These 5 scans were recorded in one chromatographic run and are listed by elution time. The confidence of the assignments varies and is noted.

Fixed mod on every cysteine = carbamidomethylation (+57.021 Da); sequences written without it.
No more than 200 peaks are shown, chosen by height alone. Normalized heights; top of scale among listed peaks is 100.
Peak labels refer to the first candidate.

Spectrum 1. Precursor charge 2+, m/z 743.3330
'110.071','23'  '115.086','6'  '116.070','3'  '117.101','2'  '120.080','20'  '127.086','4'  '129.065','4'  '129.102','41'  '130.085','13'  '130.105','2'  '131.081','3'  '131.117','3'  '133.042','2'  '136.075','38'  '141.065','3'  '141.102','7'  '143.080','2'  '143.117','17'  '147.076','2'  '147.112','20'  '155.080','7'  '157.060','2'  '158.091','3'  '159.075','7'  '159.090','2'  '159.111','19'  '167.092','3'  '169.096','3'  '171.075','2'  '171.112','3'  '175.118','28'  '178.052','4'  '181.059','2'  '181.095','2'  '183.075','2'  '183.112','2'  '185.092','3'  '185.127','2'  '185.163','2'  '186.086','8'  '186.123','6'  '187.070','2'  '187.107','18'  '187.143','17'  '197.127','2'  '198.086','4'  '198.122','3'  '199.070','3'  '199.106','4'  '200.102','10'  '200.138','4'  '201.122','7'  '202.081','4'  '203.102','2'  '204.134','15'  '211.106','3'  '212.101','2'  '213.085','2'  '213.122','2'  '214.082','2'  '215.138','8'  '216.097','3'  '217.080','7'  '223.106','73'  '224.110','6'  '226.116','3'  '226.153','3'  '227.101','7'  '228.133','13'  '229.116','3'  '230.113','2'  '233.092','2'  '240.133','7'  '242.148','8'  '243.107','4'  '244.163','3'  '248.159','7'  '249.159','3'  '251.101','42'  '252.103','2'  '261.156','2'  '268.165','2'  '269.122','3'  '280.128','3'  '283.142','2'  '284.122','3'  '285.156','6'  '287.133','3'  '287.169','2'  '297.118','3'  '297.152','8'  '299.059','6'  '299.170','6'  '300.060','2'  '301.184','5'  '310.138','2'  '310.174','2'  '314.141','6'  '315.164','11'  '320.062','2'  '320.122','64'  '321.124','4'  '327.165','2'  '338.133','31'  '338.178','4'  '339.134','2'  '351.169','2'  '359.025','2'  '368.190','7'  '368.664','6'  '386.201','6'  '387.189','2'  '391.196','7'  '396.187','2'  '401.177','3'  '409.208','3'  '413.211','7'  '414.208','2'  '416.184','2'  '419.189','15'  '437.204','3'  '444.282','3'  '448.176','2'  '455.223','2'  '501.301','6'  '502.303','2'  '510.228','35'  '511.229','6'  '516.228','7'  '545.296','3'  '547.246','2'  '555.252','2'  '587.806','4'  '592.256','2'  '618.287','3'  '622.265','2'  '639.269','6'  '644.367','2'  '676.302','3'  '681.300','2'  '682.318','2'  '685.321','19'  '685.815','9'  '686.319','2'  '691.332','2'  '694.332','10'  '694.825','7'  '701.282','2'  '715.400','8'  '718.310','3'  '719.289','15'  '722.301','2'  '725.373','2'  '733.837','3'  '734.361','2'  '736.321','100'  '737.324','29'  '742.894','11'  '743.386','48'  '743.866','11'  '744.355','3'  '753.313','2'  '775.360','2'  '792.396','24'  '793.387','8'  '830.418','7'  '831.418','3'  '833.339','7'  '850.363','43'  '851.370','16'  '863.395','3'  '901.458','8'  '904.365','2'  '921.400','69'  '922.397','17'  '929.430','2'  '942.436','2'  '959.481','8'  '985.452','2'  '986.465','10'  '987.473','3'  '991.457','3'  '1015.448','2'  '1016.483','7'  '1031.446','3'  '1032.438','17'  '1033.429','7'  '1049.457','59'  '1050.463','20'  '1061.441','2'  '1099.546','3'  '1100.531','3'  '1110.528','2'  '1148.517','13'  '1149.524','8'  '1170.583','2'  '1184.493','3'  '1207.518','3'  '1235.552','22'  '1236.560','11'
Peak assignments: -
Peptide matches: no reliable match

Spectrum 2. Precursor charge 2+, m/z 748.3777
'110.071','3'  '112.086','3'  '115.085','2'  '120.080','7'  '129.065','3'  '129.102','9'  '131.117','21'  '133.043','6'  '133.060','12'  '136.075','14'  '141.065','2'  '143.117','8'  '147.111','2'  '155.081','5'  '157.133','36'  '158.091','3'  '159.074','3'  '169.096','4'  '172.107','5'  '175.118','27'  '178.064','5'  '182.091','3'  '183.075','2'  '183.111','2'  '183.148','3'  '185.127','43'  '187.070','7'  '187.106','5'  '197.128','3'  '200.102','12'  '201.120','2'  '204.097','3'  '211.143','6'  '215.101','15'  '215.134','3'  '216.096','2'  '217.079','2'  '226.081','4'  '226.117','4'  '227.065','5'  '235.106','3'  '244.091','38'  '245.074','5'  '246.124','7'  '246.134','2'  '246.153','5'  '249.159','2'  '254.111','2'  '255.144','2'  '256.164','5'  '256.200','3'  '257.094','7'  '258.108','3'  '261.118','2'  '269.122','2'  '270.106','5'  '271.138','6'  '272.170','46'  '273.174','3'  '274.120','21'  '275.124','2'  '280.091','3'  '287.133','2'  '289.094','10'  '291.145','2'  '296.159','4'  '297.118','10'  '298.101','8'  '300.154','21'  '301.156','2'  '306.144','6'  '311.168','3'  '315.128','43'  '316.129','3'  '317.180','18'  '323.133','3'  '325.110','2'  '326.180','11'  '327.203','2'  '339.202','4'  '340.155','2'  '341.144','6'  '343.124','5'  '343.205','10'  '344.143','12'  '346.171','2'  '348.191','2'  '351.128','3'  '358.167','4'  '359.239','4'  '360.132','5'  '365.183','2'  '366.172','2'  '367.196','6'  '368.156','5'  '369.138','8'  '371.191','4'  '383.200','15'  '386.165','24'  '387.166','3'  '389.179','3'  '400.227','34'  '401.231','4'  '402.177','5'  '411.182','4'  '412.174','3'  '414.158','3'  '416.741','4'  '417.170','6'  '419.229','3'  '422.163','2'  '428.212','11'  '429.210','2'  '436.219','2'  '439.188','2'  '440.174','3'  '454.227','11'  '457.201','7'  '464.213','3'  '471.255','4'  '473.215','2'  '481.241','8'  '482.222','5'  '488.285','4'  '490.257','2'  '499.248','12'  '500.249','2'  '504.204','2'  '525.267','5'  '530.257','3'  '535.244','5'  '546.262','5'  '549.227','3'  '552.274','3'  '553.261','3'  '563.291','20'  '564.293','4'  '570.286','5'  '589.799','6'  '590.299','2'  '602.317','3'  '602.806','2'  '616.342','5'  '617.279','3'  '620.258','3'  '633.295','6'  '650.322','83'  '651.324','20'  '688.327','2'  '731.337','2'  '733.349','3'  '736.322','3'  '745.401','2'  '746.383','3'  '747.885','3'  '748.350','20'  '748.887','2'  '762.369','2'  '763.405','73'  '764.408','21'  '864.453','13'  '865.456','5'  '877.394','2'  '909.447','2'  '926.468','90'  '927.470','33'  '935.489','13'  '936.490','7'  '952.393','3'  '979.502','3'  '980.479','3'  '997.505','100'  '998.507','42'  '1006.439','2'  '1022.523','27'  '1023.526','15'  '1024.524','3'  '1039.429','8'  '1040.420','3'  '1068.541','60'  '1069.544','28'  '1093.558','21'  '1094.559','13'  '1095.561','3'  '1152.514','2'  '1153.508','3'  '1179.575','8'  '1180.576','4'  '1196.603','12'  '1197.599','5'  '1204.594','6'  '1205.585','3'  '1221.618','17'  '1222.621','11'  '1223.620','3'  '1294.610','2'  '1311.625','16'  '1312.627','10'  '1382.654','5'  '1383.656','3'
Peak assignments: -
Peptide matches: no peptide assigned

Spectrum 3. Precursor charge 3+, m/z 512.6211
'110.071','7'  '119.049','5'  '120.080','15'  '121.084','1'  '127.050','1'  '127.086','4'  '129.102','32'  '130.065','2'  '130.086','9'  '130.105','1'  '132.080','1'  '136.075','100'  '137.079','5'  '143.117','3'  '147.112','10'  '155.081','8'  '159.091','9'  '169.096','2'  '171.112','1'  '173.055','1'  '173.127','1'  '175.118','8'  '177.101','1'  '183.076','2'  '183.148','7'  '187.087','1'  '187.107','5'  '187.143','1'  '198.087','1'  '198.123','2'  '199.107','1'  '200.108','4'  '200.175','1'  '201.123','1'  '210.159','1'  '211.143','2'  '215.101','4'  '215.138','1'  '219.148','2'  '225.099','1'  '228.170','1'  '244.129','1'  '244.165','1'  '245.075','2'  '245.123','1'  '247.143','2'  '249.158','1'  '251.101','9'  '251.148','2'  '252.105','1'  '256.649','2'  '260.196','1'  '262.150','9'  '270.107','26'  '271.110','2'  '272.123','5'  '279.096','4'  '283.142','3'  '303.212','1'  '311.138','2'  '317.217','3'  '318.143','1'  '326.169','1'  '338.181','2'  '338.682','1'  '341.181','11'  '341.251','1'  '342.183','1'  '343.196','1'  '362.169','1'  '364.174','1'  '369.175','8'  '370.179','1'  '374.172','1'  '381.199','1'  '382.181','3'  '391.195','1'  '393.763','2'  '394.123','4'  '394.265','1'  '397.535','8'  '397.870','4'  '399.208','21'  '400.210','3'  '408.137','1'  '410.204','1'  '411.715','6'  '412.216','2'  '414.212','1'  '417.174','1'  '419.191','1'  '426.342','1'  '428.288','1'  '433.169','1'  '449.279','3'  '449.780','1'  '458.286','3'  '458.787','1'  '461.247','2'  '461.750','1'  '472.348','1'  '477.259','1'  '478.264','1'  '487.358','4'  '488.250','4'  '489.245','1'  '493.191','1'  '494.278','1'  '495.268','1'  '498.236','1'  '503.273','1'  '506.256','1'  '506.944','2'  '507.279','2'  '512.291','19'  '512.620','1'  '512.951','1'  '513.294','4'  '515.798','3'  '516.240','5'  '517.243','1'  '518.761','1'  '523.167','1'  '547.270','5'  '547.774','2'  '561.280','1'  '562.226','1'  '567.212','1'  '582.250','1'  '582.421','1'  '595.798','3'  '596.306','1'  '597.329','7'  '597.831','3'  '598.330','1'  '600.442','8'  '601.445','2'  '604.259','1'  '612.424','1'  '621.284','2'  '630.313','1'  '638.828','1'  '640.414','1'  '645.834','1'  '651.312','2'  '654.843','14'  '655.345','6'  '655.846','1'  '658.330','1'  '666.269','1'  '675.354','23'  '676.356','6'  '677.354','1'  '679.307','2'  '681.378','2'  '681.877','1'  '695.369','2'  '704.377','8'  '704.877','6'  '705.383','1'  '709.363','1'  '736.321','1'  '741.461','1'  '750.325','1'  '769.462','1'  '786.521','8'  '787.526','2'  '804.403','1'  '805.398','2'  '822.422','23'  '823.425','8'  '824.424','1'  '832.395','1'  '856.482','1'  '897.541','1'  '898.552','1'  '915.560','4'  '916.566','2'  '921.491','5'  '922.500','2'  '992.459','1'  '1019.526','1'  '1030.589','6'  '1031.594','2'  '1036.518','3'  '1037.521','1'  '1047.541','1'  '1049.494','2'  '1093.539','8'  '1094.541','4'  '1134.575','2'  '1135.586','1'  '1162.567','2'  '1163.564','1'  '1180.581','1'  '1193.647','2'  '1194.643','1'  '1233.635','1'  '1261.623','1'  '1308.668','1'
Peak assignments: -
Peptide matches: not identified

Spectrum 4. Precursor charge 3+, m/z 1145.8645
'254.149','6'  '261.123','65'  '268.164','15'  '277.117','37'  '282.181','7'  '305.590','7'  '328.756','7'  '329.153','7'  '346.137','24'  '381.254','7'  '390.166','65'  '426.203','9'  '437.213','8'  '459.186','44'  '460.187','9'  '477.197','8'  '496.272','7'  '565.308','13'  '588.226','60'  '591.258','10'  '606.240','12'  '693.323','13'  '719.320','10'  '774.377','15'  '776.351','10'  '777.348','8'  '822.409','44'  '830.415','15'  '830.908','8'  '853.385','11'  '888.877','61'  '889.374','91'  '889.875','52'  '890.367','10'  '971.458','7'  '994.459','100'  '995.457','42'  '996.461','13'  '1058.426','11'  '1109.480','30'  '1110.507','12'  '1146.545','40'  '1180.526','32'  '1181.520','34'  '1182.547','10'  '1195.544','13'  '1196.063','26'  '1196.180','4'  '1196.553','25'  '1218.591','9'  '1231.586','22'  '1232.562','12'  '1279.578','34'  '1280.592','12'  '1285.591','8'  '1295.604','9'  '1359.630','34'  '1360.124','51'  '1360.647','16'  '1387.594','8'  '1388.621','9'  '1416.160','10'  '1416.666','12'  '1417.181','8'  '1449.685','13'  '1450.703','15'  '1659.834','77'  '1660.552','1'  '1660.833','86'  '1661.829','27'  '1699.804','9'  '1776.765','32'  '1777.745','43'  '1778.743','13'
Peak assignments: -
Peptide matches: none found

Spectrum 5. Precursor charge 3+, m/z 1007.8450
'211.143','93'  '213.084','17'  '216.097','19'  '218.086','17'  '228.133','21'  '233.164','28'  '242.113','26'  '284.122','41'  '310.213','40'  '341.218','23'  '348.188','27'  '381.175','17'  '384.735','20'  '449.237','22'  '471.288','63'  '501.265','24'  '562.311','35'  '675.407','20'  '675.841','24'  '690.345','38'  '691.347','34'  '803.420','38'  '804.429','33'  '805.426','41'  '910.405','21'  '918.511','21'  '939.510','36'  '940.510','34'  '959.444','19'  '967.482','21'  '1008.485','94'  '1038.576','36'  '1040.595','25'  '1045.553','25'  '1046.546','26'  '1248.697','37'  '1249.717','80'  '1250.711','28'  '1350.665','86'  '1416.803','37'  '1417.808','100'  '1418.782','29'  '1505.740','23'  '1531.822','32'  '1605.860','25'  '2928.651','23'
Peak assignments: -
Peptide matches: none found

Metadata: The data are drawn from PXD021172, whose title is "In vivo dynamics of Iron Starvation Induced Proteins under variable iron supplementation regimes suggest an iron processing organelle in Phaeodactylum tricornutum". Origin (species): Phaeodactylum tricornutum. Recorded for this sample: material: cells. Peptides were produced with trypsin as the protease. Acquisition was done on Q Exactive Plus.